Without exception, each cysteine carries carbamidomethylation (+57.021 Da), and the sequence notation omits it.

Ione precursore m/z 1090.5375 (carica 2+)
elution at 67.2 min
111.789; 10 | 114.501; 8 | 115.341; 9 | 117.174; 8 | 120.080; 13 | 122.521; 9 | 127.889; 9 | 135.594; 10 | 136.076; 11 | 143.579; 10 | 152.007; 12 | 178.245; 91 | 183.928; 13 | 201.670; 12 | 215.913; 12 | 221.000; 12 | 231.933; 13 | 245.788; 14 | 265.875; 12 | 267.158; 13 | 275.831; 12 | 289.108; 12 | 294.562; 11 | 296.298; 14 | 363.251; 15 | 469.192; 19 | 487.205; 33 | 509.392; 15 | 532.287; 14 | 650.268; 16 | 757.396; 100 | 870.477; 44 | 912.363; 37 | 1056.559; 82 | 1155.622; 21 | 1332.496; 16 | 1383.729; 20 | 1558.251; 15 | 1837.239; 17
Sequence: (ac)-ELSDYFDLVWLPQSAQAR
Chance of being right: 0.90
Mods: acetylation on the N-terminus
Calculated monoisotopic mass: 2179.0586 Da
Precursor error: +0.9 ppm
Share of listed intensity explained: 50%
Bond coverage: 9 of 17
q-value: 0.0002
Measured neutral mass: 2179.060 Da
Annotated peaks: 120.080 is immonium F; 136.076 is immonium Y; 469.192 is b4-18; 487.205 is b4; 532.287 is y5; 650.268 is b5; 757.396 is y7; 870.477 is y8; 912.363 is b7; 1056.559 is y9; 1155.622 is y10; 1383.729 is y12

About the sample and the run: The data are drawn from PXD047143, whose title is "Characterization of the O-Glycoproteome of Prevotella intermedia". Origin (species): Prevotella intermedia ATCC 25611 = DSM 20706. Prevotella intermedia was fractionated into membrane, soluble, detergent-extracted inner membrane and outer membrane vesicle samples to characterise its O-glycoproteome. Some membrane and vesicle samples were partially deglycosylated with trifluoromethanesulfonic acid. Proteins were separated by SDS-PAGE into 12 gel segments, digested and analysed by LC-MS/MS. The protease here was trypsin. What were the spectra measured on? Orbitrap Fusion Lumos.